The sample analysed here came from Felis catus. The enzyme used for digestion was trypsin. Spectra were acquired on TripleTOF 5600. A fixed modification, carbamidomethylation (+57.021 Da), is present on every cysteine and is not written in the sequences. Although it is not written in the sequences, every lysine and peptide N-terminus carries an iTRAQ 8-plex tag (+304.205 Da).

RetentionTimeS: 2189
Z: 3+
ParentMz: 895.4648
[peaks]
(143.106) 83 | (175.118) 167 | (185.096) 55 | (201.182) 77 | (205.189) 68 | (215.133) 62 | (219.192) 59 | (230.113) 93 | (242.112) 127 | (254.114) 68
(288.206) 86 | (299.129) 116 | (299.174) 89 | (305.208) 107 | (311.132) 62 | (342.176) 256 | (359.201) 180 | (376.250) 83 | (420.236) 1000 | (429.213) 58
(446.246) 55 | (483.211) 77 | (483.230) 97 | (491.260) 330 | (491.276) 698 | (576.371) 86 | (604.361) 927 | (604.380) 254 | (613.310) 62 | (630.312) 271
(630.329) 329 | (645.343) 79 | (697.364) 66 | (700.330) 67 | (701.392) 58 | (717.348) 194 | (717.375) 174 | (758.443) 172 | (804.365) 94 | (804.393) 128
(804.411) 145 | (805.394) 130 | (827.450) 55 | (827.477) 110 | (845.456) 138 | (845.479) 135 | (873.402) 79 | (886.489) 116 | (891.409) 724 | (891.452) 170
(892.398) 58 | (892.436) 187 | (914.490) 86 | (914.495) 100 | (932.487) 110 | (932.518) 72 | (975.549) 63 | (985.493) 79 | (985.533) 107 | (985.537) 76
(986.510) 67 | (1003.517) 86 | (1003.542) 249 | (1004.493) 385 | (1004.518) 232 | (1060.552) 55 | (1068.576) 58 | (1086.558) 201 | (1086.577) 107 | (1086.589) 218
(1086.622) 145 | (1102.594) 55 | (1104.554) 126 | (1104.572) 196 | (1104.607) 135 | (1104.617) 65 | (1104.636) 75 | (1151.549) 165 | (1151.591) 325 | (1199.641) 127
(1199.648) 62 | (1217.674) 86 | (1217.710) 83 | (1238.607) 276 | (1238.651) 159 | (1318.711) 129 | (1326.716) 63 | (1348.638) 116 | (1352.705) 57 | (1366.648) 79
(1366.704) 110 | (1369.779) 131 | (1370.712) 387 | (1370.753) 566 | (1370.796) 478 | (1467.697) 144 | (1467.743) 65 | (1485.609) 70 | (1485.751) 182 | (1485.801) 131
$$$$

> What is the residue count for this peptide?
24 amino acid residues.

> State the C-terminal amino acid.
The residue is arginine (R).

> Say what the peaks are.
175.118 is y1; 359.201 is y3; 630.329 is y6; 717.348 is y7; 804.393 is y8; 891.409 is y9; 1004.493 is y10; 1151.549 is y11; 1238.607 is y12; 1366.648 is y13; 1467.697 is y14; 376.250 is b1; 491.276 is b2; 604.361 is b3; 758.443 is b5; 845.456 is b6; 932.487 is b7; 1003.542 is b8; 1104.572 is b9; 1217.674 is b10; 1318.711 is b11; 342.176 is y3-NH3; 429.213 is y4-NH3; 700.330 is y7-NH3; 873.402 is y9-H2O; 986.510 is y10-H2O; 1348.638 is y13-H2O; 827.450 is b6-H2O; 914.490 is b7-H2O; 985.533 is b8-H2O; 1086.577 is b9-H2O; 1199.648 is b10-H2O; 576.371 is a3; 230.113 is TQ internal; 242.112 is PGS internal; 805.394 is y8 iso1

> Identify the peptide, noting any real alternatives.
ADLPGSSATLTQSFISSSPSSPSR
ID confidence: 0.99

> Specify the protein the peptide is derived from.
Sorbin and SH3 domain containing 2 (SORBS2, A0ABI7X4B2), residues 684 to 707.

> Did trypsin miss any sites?
Zero missed sites.